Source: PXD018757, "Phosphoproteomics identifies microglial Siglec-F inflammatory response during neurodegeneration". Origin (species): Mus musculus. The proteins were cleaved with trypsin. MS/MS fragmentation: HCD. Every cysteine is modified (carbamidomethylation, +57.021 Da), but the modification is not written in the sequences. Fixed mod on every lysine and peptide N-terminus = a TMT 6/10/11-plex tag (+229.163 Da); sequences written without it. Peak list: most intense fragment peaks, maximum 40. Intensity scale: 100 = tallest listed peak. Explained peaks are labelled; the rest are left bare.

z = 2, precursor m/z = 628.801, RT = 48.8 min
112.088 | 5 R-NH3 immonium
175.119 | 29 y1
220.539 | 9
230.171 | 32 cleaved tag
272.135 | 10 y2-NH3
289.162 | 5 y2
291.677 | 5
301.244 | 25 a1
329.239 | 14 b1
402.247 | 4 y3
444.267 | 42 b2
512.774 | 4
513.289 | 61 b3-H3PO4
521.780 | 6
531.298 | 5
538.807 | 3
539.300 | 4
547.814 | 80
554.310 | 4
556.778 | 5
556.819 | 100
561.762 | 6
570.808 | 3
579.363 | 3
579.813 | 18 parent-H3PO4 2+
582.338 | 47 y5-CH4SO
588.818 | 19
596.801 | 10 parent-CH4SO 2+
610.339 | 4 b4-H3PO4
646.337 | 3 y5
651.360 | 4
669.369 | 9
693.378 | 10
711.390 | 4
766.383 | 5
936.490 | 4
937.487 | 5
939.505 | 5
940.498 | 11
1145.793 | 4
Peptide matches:
1) VDS(ph)PM(ox)LNR | 99%
Modified residues: phosphorylation on S3 and oxidation on M5
Formula: C46[13C]4H87N13[15N]O19PS
Theoretical neutral mass: 1255.5835 Da
Intensity explained: 49%
Bonds covered: 6 of 7
Organism: Mus musculus
Neutral mass: 1255.587 Da
Order not shown by the fragments: P4-M5